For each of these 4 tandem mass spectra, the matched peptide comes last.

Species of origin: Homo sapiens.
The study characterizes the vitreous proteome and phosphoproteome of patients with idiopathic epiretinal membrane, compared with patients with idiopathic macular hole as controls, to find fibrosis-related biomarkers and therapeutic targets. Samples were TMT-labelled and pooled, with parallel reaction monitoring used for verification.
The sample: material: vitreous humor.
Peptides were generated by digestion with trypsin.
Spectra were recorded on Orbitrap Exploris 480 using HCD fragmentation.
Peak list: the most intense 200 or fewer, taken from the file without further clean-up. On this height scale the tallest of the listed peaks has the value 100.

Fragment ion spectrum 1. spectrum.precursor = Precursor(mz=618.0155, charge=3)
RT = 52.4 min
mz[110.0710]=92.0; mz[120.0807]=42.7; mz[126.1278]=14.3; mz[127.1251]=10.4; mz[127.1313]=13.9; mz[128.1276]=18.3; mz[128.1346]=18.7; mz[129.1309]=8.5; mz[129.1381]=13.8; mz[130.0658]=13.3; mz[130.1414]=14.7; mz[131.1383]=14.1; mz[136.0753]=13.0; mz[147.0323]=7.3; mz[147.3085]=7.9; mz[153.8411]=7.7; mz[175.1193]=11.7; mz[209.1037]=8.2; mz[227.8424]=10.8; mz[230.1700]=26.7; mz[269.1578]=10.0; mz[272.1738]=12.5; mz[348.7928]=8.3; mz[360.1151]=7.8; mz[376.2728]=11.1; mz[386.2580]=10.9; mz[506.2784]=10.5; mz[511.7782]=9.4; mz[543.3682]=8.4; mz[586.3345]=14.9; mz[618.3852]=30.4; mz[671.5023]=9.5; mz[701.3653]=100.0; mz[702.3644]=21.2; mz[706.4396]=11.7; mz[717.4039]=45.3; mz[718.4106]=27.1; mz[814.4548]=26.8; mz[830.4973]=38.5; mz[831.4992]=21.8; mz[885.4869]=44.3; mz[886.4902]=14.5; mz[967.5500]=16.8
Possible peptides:
1. (tmt)-GVAEDIAHILK(ac)QMR (0.85)
Molecular formula: C78[13C]4H139N22[15N]O23S
Calculated monoisotopic mass: 1851.0239 Da
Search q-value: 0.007
Neutral mass: 1851.025 Da
Assigned peaks: {"110.0710": "H immonium", "126.1278": "tag reporter", "127.1251": "tag reporter", "127.1313": "tag reporter", "128.1276": "tag reporter", "128.1346": "tag reporter", "129.1309": "tag reporter", "129.1381": "tag reporter", "130.1414": "tag reporter", "131.1383": "tag reporter", "175.1193": "y1", "209.1037": "int AH", "230.1700": "whole tag", "386.2580": "b2", "511.7782": "b8(2+)", "586.3345": "b4", "701.3653": "b5", "702.3644": "b5 isotope", "717.4039": "y5", "718.4106": "y5 isotope", "814.4548": "b6", "830.4973": "y6", "831.4992": "y6 isotope", "885.4869": "b7", "886.4902": "b7 isotope", "967.5500": "y7"}

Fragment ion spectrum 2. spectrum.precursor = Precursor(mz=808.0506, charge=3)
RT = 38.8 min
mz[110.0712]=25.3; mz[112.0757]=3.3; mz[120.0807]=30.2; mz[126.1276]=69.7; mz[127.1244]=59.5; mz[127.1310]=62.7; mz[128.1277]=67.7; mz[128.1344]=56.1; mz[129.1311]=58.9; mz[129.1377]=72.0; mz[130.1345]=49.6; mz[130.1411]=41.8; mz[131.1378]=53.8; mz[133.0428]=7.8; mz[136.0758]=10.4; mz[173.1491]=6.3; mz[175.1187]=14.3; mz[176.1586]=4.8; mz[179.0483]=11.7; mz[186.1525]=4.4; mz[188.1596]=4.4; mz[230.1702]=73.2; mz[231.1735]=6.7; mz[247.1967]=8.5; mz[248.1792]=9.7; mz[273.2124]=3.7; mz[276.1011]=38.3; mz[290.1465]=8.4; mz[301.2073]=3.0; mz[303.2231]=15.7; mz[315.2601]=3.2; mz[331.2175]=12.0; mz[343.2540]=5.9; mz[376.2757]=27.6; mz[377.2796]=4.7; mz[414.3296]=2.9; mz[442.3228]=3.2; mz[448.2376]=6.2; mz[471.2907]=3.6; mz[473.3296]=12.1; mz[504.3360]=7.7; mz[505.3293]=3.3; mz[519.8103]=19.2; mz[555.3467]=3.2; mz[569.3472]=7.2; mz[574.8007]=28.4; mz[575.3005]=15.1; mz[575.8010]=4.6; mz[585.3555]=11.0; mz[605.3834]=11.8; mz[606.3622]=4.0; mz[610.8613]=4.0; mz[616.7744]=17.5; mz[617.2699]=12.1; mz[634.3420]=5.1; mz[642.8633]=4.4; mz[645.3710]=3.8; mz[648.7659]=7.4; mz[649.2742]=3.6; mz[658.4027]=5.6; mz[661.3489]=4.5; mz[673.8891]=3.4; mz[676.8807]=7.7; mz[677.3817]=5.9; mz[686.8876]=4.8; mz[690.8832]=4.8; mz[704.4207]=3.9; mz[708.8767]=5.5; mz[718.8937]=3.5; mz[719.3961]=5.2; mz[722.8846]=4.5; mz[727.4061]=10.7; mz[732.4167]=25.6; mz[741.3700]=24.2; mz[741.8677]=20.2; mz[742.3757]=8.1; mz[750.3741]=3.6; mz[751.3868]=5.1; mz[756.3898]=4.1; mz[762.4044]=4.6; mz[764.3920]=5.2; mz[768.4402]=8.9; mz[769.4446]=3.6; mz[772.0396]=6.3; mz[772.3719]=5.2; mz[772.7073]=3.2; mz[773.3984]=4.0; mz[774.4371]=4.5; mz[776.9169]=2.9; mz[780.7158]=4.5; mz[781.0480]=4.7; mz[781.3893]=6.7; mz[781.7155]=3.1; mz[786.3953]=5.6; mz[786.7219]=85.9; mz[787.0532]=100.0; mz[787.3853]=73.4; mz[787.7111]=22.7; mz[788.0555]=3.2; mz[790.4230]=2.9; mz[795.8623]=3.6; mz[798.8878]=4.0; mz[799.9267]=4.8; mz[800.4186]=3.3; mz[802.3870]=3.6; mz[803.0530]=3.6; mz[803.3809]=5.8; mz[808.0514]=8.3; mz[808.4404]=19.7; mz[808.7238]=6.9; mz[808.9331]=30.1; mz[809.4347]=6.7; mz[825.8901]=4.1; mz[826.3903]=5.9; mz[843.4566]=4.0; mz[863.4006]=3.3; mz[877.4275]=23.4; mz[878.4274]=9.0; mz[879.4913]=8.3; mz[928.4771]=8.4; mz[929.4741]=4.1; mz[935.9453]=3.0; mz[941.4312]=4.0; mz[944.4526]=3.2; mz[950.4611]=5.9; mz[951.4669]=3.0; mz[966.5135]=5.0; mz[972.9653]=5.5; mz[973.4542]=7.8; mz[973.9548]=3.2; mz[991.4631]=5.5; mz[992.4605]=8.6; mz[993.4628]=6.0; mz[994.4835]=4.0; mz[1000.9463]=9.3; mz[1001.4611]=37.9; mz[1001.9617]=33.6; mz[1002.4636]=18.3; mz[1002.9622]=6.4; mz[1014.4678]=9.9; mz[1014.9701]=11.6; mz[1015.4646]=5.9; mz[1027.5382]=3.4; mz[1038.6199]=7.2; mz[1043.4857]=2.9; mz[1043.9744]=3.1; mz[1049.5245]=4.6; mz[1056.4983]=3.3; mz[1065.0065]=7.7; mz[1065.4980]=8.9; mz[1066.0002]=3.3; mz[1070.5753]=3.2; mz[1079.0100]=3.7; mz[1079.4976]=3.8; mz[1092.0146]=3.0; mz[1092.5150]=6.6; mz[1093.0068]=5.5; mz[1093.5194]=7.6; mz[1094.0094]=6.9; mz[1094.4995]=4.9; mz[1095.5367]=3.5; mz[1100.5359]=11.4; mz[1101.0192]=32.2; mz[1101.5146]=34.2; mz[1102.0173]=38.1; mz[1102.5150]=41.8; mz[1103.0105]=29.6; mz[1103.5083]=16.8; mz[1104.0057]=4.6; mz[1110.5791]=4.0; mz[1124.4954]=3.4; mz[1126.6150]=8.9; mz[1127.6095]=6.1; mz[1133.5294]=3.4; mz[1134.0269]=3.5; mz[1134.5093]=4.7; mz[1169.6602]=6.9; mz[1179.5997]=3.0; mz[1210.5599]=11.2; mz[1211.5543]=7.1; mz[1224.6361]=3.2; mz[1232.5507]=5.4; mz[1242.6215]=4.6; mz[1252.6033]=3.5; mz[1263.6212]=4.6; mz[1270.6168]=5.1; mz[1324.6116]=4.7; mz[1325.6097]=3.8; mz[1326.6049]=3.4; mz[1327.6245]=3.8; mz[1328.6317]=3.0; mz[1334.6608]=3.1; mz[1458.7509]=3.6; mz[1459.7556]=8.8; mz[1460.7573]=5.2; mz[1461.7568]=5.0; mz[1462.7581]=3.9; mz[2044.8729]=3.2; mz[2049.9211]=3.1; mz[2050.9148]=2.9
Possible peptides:
1. (tmt)-TM(ox)GYQDFADVVC(cam)YTQK(tmt), carrying a sodium ion in place of a proton (+21.982 Da) at an undetermined site (0.90)
Neutral mass: 2421.130 Da
Assigned peaks: {"120.0807": "F immonium", "126.1276": "tag reporter", "127.1244": "tag reporter", "127.1310": "tag reporter", "128.1277": "tag reporter", "128.1344": "tag reporter", "129.1311": "tag reporter", "129.1377": "tag reporter", "130.1345": "tag reporter", "130.1411": "tag reporter", "131.1378": "tag reporter", "133.0428": "C(cam) immonium", "136.0758": "Y immonium", "230.1702": "whole tag", "231.1735": "whole tag isotope", "303.2231": "a1", "331.2175": "b1", "376.2757": "y1", "377.2796": "y1 isotope", "504.3360": "y2", "605.3834": "y3", "634.3420": "b4-CH4SO", "741.3700": "y10(2+)", "741.8677": "y10(2+) isotope", "742.3757": "y10(2+) 2nd isotope", "762.4044": "b5-CH4SO", "768.4402": "y4", "769.4446": "y4 isotope", "786.7219": "p-CH4SO(3+)", "787.0532": "p-CH4SO(3+) isotope", "787.3853": "p-CH4SO(3+) 2nd isotope", "798.8878": "y11(2+)", "802.3870": "p-NH3(3+)", "808.0514": "p(3+)", "826.3903": "b5", "877.4275": "b6-CH4SO", "878.4274": "b6-CH4SO isotope", "928.4771": "y5", "929.4741": "y5 isotope", "941.4312": "b6", "944.4526": "y13(2+)", "972.9653": "y14(2+)", "1027.5382": "y6", "1095.5367": "b8-CH4SO", "1126.6150": "y7", "1127.6095": "y7 isotope", "1263.6212": "y8", "1334.6608": "y9"}

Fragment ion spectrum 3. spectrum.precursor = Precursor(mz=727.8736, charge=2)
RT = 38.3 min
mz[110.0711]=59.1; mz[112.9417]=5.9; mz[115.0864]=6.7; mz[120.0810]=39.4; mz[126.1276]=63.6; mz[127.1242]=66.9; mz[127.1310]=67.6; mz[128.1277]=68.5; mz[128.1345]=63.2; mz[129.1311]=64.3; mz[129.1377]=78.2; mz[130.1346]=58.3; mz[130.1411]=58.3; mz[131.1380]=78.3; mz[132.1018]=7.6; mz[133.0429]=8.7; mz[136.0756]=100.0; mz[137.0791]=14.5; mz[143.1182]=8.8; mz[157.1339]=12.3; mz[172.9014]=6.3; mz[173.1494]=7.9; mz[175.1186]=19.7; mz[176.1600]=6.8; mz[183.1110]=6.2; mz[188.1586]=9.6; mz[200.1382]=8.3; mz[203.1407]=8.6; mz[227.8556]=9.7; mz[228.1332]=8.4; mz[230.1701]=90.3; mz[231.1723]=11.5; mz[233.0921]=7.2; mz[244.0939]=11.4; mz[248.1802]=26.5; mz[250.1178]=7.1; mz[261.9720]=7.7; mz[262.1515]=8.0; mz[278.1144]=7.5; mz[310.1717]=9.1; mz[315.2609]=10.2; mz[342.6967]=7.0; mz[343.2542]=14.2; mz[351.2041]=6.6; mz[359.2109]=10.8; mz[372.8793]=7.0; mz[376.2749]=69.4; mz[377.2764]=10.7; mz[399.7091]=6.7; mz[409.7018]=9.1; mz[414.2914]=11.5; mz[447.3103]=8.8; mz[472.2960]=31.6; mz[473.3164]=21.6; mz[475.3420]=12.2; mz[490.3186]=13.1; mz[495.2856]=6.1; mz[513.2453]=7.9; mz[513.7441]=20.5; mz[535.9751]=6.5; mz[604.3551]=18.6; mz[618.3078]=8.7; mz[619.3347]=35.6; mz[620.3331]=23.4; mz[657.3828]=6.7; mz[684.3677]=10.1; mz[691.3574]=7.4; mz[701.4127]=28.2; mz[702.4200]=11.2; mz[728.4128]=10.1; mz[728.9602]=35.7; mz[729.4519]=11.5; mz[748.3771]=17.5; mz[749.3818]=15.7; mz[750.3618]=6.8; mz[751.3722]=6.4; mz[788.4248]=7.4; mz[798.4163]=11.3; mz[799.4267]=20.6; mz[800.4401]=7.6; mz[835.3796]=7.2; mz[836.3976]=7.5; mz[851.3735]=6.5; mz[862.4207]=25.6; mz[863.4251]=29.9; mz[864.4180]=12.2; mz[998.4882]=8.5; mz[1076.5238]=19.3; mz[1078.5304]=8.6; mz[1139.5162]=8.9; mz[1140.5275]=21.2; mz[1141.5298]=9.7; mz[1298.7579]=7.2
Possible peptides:
1. (tmt)-EIM(ox)ENYNIAL (0.99)
Molecular formula: C61[13C]4H104N13[15N]O21S
Calculated monoisotopic mass: 1453.7326 Da
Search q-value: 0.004
Neutral mass: 1453.733 Da
Assigned peaks: {"126.1276": "tag reporter", "127.1242": "tag reporter", "127.1310": "tag reporter", "128.1277": "tag reporter", "128.1345": "tag reporter", "129.1311": "tag reporter", "129.1377": "tag reporter", "130.1346": "tag reporter", "130.1411": "tag reporter", "131.1380": "tag reporter", "132.1018": "y1", "136.0756": "Y immonium", "137.0791": "Y immonium isotope", "203.1407": "y2", "230.1701": "whole tag", "231.1723": "whole tag isotope", "359.2109": "b1", "472.2960": "b2", "619.3347": "b3", "620.3331": "b3 isotope", "748.3771": "b4", "749.3818": "b4 isotope", "798.4163": "b5-CH4SO", "862.4207": "b5", "1078.5304": "y9-H2O", "1139.5162": "b7"}

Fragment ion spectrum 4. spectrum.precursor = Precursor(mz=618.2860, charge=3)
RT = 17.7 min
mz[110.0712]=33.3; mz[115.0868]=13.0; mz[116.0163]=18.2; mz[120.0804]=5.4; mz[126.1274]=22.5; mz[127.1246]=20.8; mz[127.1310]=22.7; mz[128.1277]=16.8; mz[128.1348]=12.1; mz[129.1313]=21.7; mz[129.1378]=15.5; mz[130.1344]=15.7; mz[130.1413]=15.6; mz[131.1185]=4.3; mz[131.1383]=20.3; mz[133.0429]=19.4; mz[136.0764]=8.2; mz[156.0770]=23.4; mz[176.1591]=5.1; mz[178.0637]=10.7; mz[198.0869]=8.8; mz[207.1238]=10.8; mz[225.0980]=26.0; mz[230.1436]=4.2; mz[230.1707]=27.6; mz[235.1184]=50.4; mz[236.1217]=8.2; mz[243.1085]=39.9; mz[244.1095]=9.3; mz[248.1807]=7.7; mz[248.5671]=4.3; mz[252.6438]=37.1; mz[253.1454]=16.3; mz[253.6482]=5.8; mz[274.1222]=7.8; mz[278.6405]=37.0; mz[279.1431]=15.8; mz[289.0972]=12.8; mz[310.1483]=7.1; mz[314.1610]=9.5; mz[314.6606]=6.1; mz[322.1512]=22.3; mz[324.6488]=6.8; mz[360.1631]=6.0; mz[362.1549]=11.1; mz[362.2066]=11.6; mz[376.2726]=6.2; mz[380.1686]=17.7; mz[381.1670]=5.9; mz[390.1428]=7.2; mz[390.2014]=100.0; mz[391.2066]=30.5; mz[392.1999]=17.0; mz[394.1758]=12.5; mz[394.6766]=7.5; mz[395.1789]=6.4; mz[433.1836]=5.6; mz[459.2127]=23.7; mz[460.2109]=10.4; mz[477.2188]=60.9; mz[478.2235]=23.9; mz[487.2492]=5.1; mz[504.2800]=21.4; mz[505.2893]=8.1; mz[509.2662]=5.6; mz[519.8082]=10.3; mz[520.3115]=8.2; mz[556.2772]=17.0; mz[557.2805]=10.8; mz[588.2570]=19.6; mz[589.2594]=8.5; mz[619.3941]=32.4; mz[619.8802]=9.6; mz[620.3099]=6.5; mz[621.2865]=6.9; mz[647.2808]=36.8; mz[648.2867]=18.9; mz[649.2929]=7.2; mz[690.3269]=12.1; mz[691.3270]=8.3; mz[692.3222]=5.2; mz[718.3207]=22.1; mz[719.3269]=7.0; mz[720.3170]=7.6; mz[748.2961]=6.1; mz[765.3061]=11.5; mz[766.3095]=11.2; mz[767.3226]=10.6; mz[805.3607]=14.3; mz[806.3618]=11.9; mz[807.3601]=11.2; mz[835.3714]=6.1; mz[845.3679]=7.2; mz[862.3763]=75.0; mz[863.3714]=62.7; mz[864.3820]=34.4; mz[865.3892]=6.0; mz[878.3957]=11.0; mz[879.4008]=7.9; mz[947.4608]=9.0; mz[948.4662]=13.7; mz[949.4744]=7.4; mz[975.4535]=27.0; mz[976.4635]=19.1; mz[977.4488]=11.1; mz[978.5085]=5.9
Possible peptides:
1. (tmt)-C(cam)PC(cam)ASGLLC(cam)QPHSH (0.99)
Molecular formula: C73[13C]4H122N23[15N]O23S3
Calculated monoisotopic mass: 1851.8381 Da
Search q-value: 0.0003
Neutral mass: 1851.836 Da
Assigned peaks: {"110.0712": "H immonium", "126.1274": "tag reporter", "127.1246": "tag reporter", "127.1310": "tag reporter", "128.1277": "tag reporter", "128.1348": "tag reporter", "129.1313": "tag reporter", "129.1378": "tag reporter", "130.1344": "tag reporter", "130.1413": "tag reporter", "131.1383": "tag reporter", "133.0429": "C(cam) immonium", "156.0770": "y1", "207.1238": "int PH-CO", "225.0980": "y2-H2O", "230.1707": "whole tag", "235.1184": "int PH", "236.1217": "int PH isotope", "243.1085": "y2", "244.1095": "y2 isotope", "274.1222": "int LC(cam)", "289.0972": "int C(cam)Q", "322.1512": "int PHS", "362.1549": "y3-H2O", "362.2066": "a1", "380.1686": "y3", "390.2014": "b1", "391.2066": "b1 isotope", "459.2127": "y4-H2O", "477.2188": "y4", "478.2235": "y4 isotope", "487.2492": "b2", "588.2570": "y5-NH3", "589.2594": "y5-NH3 isotope", "647.2808": "b3", "648.2867": "b3 isotope", "649.2929": "b3 2nd isotope", "690.3269": "a4", "691.3270": "a4 isotope", "718.3207": "b4", "719.3269": "b4 isotope", "748.2961": "y6-NH3", "765.3061": "y6", "766.3095": "y6 isotope", "805.3607": "b5", "806.3618": "b5 isotope", "807.3601": "b5 2nd isotope", "862.3763": "b6", "878.3957": "y7", "879.4008": "y7 isotope", "947.4608": "a7", "975.4535": "b7", "976.4635": "b7 isotope"}